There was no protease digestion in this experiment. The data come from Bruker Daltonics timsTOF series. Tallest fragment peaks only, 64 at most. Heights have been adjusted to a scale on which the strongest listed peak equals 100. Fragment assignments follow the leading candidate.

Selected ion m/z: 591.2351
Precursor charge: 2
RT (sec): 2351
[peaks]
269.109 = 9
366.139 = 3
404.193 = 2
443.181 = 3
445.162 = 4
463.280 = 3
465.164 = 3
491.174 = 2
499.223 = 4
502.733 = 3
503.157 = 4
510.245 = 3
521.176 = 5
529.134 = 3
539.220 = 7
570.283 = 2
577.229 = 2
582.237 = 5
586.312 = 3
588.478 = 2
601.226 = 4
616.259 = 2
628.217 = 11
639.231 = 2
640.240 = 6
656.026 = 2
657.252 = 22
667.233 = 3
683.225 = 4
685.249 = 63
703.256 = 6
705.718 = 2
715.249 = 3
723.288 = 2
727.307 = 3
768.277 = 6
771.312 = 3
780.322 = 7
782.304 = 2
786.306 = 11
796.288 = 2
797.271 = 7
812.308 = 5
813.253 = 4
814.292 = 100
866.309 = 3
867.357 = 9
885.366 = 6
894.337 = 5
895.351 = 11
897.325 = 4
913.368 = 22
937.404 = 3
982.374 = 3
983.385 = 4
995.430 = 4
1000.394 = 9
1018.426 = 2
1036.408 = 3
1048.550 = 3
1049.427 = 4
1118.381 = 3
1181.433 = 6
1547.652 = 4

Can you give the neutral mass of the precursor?
M = (m/z − 1.00728) × 2 = 1180.456 Da.

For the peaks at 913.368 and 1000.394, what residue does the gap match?
The peaks are 87.026 apart, matching serine (S) with residue mass 87.032.

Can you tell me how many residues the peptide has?
10 amino acid residues.

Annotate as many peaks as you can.
- 269.109: y2 +SY
- 499.223: y4 +MV
- 582.237: b5
- 814.292: b7 +TM
- 913.368: b8 +V
- 1000.394: b9 +S
- 796.288: b7-H2O
- 895.351: b8-H2O
- 982.374: b9-H2O
- 786.306: a7
- 885.366: a8

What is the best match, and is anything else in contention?
MEYGTTMVSY
Confidence: 90%
Lower-ranked matches: none

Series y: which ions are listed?
y2 and y4.

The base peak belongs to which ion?
The peak at m/z 814.292 is assigned to b7, which represents the first 7 residues (MEYGTTM), charge 1+.

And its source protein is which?
Glutamate decarboxylase 2 (GAD2, Q05329), residues 538 to 547.

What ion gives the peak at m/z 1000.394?
m/z 1000.394 = b9; the first 9 residues (MEYGTTMVS), charge 1+.